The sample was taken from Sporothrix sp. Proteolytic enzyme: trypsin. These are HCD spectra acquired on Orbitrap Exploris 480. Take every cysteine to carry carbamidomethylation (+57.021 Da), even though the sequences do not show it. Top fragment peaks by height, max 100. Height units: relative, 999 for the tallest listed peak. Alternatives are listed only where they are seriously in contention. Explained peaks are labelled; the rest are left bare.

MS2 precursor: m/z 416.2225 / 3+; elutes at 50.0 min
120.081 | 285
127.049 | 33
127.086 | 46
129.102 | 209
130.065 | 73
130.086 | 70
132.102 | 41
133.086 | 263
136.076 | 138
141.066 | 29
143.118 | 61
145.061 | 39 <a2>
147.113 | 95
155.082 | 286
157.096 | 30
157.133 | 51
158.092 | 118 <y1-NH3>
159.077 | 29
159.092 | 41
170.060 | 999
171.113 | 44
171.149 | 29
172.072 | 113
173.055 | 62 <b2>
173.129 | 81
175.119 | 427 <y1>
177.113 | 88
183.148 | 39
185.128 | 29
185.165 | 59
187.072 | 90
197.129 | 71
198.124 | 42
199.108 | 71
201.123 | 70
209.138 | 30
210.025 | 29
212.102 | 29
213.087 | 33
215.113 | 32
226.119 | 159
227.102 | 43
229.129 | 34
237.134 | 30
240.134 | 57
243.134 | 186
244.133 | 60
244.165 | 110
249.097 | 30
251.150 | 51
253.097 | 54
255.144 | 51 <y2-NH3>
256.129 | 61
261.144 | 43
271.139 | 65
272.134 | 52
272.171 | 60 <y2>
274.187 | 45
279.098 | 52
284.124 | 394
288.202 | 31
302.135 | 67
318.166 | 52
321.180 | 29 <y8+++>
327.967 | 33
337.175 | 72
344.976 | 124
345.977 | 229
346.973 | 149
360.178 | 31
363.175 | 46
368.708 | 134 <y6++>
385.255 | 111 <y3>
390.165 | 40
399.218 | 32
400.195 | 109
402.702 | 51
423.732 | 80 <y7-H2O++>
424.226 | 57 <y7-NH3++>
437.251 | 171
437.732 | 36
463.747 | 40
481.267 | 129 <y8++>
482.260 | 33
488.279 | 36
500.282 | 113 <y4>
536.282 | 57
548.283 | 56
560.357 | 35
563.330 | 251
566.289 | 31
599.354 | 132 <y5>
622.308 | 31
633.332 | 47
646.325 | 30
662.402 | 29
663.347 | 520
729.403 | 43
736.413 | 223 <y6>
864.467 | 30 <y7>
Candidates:
1) DGLPQHVDLPR, probability 99%
Theoretical neutral mass: 1245.6466 Da; Error: -0.7 ppm; Bond coverage: 9 of 10; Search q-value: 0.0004; Source protein: Dipeptidase (SEUCBS140593_000771, A0ABP0ASK7); Location: 129-139; Precursor neutral mass: 1245.646 Da